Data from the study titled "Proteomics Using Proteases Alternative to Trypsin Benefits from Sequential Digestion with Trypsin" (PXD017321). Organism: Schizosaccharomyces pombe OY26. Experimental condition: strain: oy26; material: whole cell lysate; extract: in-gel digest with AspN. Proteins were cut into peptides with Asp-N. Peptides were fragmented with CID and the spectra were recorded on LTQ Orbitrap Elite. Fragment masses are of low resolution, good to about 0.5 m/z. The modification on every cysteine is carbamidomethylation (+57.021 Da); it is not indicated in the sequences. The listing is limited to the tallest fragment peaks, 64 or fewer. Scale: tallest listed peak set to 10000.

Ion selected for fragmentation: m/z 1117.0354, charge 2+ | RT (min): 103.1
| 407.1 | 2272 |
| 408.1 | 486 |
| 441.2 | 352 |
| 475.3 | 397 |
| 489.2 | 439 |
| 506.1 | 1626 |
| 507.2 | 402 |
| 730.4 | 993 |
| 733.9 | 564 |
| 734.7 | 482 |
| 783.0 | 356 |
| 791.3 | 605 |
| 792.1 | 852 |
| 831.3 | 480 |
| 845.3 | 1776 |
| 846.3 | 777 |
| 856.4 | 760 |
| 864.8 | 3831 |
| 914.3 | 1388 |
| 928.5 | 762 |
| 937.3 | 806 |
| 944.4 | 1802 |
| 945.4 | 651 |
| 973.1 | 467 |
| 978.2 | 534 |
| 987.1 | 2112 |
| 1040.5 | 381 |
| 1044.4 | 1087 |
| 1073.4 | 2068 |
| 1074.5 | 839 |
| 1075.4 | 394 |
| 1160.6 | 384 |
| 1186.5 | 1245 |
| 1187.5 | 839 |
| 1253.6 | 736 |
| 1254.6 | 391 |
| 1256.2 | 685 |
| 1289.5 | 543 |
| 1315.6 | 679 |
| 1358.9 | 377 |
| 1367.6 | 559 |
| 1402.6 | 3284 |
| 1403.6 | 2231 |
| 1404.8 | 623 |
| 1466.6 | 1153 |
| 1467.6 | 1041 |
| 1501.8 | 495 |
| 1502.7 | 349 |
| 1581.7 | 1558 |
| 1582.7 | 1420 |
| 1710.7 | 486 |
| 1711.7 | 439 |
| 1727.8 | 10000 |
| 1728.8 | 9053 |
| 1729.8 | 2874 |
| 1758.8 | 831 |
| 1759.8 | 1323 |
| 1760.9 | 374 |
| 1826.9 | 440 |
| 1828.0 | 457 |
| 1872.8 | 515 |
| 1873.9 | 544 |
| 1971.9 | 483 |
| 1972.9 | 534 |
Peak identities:
475.3	y4
730.4	y6 +RV
845.3	y7 +D
944.4	y8 +V
1073.4	y9 +E
1186.5	y10 +L
1315.6	y11 +E
1402.6	y12 +S
1501.8	y13 +V
1727.8	y15 +PE
864.8	y15 2+
1826.9	y16 +V
914.3	y16 2+
407.1	b3 +DQY
506.1	b4 +V
831.3	b7 +PEV
1160.6	b10 +SEL
1289.5	b11 +E
1758.8	b15
1872.8	b16 +N
1044.4	b18 2+ +VD
1710.7	y15-NH3
489.2	b4-NH3
408.1	b3 isotope
507.2	b4 isotope
846.3	y7 isotope
945.4	y8 isotope
1074.5	y9 isotope
1187.5	y10 isotope
1403.6	y12 isotope
1502.7	y13 isotope
1711.7	y15-NH3 isotope
1728.8	y15 isotope
1828.0	y16 isotope
1873.9	b16 isotope
Proposed sequence: DQYVPEVSELEVDRVNVDQ
How sure: 99%
Calculated monoisotopic mass: 2232.0546 Da
Mass error: +0.7 ppm
Matched intensity: 70%
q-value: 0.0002
Protein match: Small ribosomal subunit protein eS17A (rps1701, O42984)
Protein positions: 82-100
Protein's organism: Schizosaccharomyces pombe
Neutral mass: 2232.056 Da
Order not fixed by the main ion series: D1-Y3, P5-E6, R14-V15, V17-D18